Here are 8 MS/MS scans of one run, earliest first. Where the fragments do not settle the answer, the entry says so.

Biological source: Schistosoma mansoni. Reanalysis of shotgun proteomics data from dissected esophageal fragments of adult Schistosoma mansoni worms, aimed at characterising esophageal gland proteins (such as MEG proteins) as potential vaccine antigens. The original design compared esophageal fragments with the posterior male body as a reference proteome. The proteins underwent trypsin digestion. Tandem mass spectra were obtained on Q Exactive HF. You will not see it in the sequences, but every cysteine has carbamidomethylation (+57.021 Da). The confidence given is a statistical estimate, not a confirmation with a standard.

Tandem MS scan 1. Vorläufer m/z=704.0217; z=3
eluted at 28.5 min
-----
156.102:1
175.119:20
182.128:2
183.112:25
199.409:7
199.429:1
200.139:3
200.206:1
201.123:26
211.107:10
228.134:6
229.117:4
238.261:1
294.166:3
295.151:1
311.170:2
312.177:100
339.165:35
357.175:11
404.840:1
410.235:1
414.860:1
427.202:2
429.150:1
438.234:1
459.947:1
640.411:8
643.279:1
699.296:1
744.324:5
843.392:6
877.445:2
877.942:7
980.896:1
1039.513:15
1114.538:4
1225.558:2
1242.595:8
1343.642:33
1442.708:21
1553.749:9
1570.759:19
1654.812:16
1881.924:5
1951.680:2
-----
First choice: EVQVTQTERPVVTSEDHR
Confidence: 0.99
Chemical formula: C87H144N28O33
Backbone bonds with an ion: 11 of 17
Source protein: Desmoplakin SH3 domain-containing protein (A0A5K4F4W9)
Ion assignments:
y1 175.119
internal VQ-CO 200.139
a2 201.123
b2-H2O 211.107
internal VQ 228.134
b2 229.117
y2-H2O 294.166
y2-NH3 295.151
y2 312.177
b3-H2O 339.165
b3 357.175
y3 427.202
b4-H2O 438.234
y5 643.279
y6 744.324
y7 843.392
y15++ 877.445
y9 1039.513
y13 1553.749
y14 1654.812
y16 1881.924

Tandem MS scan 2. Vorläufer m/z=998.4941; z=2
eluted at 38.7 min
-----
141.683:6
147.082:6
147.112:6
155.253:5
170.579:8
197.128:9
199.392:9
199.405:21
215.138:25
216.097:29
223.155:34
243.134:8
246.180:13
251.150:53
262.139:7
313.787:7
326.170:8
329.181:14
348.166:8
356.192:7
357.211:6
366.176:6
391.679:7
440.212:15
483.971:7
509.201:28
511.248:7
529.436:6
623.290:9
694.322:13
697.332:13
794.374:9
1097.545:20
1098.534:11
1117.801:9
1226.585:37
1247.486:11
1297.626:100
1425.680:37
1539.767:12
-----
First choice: EITNLQAEYQSSKEEVK
Confidence: 0.90
Chemical formula: C85H138N22O33
Backbone bonds with an ion: 7 of 16
Source protein: Kinesin heavy chain (A0A3Q0KBF8)
Ion assignments:
y1 147.112
a2 215.138
internal TN 216.097
b2 243.134
y2 246.180
b3-H2O 326.170
internal ITN 329.181
internal NLQ 356.192
y3-H2O 357.211
b4-H2O 440.212
y9 1097.545
y10 1226.585
y11 1297.626
y12 1425.680

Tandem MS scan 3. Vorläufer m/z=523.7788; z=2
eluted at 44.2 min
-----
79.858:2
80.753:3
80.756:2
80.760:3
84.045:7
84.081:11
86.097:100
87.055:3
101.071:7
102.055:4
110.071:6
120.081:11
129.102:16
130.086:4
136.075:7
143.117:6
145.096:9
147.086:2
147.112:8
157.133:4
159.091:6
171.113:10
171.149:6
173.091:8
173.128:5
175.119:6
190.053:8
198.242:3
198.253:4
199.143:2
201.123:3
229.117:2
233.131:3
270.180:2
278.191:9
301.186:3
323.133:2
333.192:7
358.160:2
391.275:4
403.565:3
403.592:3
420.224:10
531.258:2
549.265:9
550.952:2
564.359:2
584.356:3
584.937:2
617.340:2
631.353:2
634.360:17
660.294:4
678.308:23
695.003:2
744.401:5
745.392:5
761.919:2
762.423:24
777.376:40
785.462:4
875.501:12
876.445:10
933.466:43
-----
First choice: LGVVEESWK
Confidence: 0.99
Chemical formula: C48H75N11O15
Backbone bonds with an ion: 8 of 8
Source protein: Ubiquitin carboxyl-terminal hydrolase (A0A3Q0KSJ1)
Ion assignments:
imm(E-H2O) 84.045
imm(K-NH3) 84.081
imm(L/I) 86.097
imm(E) 102.055
y1-H2O 129.102
y1-NH3 130.086
a2 143.117
y1 147.112
imm(W) 159.091
b2 171.113
internal VV-CO 171.149
internal VV 199.143
internal VE-CO 201.123
internal VE 229.117
b3 270.180
y2 333.192
internal VEE 358.160
y3 420.224
y4-H2O 531.258
y4 549.265
y5-H2O 660.294
y5 678.308
y6 777.376
y7 876.445
y8 933.466

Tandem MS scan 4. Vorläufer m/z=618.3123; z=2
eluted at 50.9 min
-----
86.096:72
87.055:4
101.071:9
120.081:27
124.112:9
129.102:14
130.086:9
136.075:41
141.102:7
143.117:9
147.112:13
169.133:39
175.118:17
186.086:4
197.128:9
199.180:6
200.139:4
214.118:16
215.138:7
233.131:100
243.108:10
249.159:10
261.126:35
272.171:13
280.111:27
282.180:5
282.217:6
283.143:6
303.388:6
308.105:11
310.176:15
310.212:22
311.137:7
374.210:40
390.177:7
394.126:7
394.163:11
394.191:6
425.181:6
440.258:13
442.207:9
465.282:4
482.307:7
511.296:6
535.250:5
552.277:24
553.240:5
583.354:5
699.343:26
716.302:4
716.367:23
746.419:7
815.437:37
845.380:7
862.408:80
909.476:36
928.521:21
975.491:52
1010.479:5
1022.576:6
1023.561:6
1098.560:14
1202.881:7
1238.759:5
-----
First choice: M[Oxidation]LIYFNQYK
Confidence: 0.90
Chemical formula: C59H86N12O15S
Backbone bonds with an ion: 6 of 8
Source protein: Succinate dehydrogenase [ubiquinone] iron-sulfur subunit, mitochondrial (A0A5K4EI03)
Ion assignments:
imm(L/I) 86.096
imm(N) 87.055
imm(Q) 101.071
imm(F) 120.081
y1-H2O 129.102
y1-NH3 130.086
imm(Y) 136.075
y1 147.112
b2-CH4SO 197.128
a2 233.131
internal NQ 243.108
b2 261.126
internal YF-CO 283.143
y2 310.176
b3-CH4SO 310.212
internal YF 311.137
b3 374.210
internal FNQ 390.177
internal YFN 425.181
y4-NH3 535.250
y4 552.277
internal YFNQ 553.240
y5 699.343
y6-NH3 845.380
y6 862.408
y7 975.491
Probably co-isolated: VNIYYTPPIR/2 at m/z 618.34, with y1 175.118, b2 214.118, y4 482.307, y5 583.354, y6 746.419, y7 909.476

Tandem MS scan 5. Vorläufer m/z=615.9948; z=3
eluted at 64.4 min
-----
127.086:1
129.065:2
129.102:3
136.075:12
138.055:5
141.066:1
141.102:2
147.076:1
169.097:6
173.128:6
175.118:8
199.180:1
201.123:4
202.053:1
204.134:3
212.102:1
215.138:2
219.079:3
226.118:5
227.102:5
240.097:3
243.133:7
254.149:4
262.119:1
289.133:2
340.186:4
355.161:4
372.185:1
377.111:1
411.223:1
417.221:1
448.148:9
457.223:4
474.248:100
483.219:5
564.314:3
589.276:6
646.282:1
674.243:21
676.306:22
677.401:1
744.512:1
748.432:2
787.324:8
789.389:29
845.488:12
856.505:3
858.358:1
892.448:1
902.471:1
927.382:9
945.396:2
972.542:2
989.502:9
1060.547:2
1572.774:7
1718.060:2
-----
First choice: IEIPQEQYPAINFVGK
Confidence: 0.90
Chemical formula: C86H132N20O25
Backbone bonds with an ion: 6 of 15
Ion assignments:
y1-H2O 129.102
imm(Y) 136.075
y2 204.134
a2 215.138
b2 243.133
y5 564.314
y6 677.401
y7 748.432
y8 845.488
Probably co-isolated: AM[Oxidation]NDPEIASILSDPAMR/3 at m/z 616.29, with y1 175.118, b2 219.079, b4 448.148, y4 474.248, y5 589.276, b6 674.243, y6 676.306, b7 787.324, y7 789.389, y8 902.471, b9 945.396, y9 989.502, y10 1060.547

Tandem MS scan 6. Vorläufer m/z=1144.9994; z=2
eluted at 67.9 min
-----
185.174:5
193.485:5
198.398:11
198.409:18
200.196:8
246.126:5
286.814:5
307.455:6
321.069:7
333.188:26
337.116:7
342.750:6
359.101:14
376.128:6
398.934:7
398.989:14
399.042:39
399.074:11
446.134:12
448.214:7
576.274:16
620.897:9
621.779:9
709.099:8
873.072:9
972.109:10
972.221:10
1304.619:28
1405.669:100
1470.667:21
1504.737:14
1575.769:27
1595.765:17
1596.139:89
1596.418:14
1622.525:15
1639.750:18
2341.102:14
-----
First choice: ESCCIAVTGNLFM[Oxidation]DVQDASR
Confidence: 0.60
Ion assignments:
y3 333.188
b3-H2O 359.101
y4 448.214
y5 576.274
y12-CH4SO 1304.619
y13-CH4SO 1405.669
y14-CH4SO 1504.737
y15-CH4SO 1575.769
y15 1639.750

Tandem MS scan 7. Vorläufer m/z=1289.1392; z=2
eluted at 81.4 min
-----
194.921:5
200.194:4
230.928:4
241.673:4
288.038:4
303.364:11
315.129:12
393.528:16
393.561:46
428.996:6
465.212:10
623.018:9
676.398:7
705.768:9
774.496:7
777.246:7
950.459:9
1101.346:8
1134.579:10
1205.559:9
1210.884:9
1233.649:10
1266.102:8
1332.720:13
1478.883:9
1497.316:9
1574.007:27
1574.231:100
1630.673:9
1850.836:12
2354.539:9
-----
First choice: AQDIEAGDGTTSVVVLAGSLLDACSK
Confidence: 0.60
Ion assignments:
b3 315.129
y4 465.212
y9 950.459
y11 1134.579
y12 1233.649
y13 1332.720

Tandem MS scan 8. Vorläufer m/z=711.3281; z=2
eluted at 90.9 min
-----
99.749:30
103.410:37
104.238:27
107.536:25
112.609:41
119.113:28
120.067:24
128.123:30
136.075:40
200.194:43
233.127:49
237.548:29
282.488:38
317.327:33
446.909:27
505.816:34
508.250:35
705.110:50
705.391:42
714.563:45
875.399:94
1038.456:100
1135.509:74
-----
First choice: [Acetyl]-MLPYFDYQFR
Confidence: 0.90
Chemical formula: C69H92N14O17S
Backbone bonds with an ion: 3 of 9
Source protein: Rab-related GTP-binding protein (G4VK66)
Ion assignments:
imm(Y) 136.075
y6 875.399
y7 1038.456
y8 1135.509